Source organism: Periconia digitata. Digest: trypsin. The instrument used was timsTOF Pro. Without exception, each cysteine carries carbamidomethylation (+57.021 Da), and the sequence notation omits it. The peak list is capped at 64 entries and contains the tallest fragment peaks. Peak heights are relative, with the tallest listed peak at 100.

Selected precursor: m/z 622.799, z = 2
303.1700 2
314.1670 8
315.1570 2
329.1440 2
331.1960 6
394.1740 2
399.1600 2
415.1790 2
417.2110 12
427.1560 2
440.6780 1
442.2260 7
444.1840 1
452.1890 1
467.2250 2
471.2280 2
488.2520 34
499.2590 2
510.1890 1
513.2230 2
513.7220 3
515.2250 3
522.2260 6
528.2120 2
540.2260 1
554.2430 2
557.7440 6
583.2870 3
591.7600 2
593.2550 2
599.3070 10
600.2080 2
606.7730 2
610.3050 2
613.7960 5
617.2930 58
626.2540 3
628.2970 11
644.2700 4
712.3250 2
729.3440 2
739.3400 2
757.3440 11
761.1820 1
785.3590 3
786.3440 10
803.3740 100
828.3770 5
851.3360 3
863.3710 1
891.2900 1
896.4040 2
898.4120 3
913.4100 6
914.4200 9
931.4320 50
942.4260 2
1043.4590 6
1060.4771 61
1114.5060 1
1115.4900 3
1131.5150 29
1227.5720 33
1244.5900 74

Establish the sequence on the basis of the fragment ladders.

Precursor: m/z 622.799; charge: 2+; neutral mass: 1243.583 Da.

y series (read from the C-terminus; start 19.018, water plus a proton):
y2 303.1700: +284.1522 = a gap that fits Q + R (order open)
y3 417.2110: +114.0410 = N
y4 488.2520: +71.0410 = A
y5 617.2930: +129.0410 = E
y6 803.3740: +186.0810 = W
y7 931.4320: +128.0580 = Q
y8 1060.4771: +129.0451 = E
y9 1131.5150: +71.0379 = A
Last y ion to whole peptide (MH+): 113.08 = L/I

b-ion ladder, read starting at the N-terminus, from a single proton (1.007):
b ion 314.1670: +313.1597 = a gap, not read here
b ion 442.2260: +128.0590 = Q
b ion 628.2970: +186.0710 = W
b ion 757.3440: +129.0470 = E
b ion 828.3770: +71.0330 = A
b ion 942.4260: +114.0490 = N
The gap from the last b ion to the whole peptide (MH+, less water) is 284.15, which corresponds to a gap that fits Q + R (order open)

Combined: LAEQWEAN<284.1522>. These steps give only the mass of each gap. Each L may be isoleucine.

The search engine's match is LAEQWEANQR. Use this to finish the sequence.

The gap of 284.1522 is QR, calculated 284.160.
Its calculated mass is 1243.595 Da, and the precursor gives 1243.583.

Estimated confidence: near certain
Peaks accounted for: y6 at 803.3740 | prec at 1244.5900 | y8 at 1060.4771 | y5 at 617.2930 | y7 at 931.4320 | y4 at 488.2520 | y9 at 1131.5150 | y3 at 417.2110 | b5 at 628.2970 | b6 at 757.3440 | y6-NH3 at 786.3440 | y7-NH3 at 914.4200 | b3 at 314.1670 | b4 at 442.2260 | y8-NH3 at 1043.4590 | y7-H2O at 913.4100 | y8-NH3²⁺ at 522.2260 | y9-NH3²⁺ at 557.7440 | prec-H2O²⁺ at 613.7960 | b7 at 828.3770 | y6-H2O at 785.3590 | b6-H2O at 739.3400 | internal-AEQ at 329.1440 | y2 at 303.1700 | y4-NH3 at 471.2280 | b8 at 942.4260 | internal-EQW at 444.1840